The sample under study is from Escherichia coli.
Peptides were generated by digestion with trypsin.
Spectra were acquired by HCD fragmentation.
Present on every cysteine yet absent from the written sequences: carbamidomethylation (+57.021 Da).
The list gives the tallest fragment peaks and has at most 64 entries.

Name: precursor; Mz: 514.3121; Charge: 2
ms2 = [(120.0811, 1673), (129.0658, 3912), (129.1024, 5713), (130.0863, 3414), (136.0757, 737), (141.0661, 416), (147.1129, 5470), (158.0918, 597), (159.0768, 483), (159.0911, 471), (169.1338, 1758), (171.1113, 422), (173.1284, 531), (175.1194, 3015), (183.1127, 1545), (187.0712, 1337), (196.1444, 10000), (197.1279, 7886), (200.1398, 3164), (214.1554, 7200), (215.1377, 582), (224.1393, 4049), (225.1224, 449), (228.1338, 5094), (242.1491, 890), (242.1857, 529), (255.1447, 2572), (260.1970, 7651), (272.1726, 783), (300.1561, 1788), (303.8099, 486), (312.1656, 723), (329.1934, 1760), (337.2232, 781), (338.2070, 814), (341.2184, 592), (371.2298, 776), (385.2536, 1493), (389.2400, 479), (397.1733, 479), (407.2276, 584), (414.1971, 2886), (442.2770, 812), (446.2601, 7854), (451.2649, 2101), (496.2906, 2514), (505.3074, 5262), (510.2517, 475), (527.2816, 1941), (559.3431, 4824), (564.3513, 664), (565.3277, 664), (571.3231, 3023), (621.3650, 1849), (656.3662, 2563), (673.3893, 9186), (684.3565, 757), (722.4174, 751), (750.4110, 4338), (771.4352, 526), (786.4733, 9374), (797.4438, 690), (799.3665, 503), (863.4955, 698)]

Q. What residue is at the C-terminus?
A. Lysine (K)

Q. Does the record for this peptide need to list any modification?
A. Modifications to report: none.

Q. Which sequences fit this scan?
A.
1. QIINIGELK (prob. 99%)

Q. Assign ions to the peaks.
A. 129.1024 y1-H2O | 130.0863 y1-NH3 | 147.1129 y1 | 159.0768 int(GE-CO) | 171.1113 int(IG) | 187.0712 int(GE) | 200.1398 int(IN-CO) | 214.1554 a2 | 224.1393 b2-H2O | 225.1224 b2-NH3 | 228.1338 int(IN) | 242.1491 b2 | 242.1857 y2-H2O | 260.1970 y2 | 300.1561 int(IGE) | 337.2232 b3-H2O | 338.2070 b3-NH3 | 341.2184 int(IIN) | 371.2298 y3-H2O | 389.2400 y3 | 414.1971 int(NIGE) | 446.2601 y4 | 451.2649 b4-H2O | 505.3074 precursor-H2O^2 | 559.3431 y5 | 564.3513 b5-H2O | 656.3662 y6-NH3 | 673.3893 y6 | 750.4110 b7-H2O | 786.4733 y7 | 863.4955 b8-H2O

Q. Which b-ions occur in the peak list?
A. b2.

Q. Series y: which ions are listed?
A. y1, y2, y3, y4, y5, y6 and y7.